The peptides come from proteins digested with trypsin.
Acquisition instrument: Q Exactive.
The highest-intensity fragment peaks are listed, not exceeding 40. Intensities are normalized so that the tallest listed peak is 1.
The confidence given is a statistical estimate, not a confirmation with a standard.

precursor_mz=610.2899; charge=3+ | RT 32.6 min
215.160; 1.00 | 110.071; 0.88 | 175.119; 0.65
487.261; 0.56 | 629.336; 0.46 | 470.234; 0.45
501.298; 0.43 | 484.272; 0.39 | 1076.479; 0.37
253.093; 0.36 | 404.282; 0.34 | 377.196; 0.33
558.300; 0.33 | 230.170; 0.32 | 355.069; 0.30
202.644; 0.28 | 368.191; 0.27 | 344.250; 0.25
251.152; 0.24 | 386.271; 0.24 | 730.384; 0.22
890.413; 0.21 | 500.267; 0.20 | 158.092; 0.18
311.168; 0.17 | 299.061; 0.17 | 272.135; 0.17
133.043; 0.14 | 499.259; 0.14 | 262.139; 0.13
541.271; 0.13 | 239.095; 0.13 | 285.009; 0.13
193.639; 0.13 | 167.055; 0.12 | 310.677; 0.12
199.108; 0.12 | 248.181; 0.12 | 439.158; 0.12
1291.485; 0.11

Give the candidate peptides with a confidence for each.
(tmt)-RN(deam)HDGEC(cam)TAAPTNR (99%)

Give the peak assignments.
mz,ion
175.12,y1 +R
487.26,y4 +PTN
558.30,y5 +A
629.34,y6 +A
730.38,y7 +T
890.41,y8 +C(cam)
1076.48,y10 +GE
386.27,b1 +(tmt)-R
193.64,b1^2
501.30,b2 +N(deam)
251.15,b2^2
377.20,b4^2 +HD
158.09,y1-17
272.14,y2-17
541.27,y5-17
484.27,b2-17
310.68,b3-18^2
311.17,b3-17^2
368.19,b4-18^2
199.11,internal PT
253.09,internal N(deam)H
439.16,internal HDGE
110.07,imm H
133.04,imm C(cam)
230.17,whole tag

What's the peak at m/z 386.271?
That peak, m/z 386.271, is b1: the first residue (R), charge 1+.

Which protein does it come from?
Nuclear pore complex protein Nup160 (NUP160, Q12769), residues 1160 to 1173.

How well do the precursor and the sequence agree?
The calculated m/z equals 610.2901; accordingly, the error equals -0.3 ppm.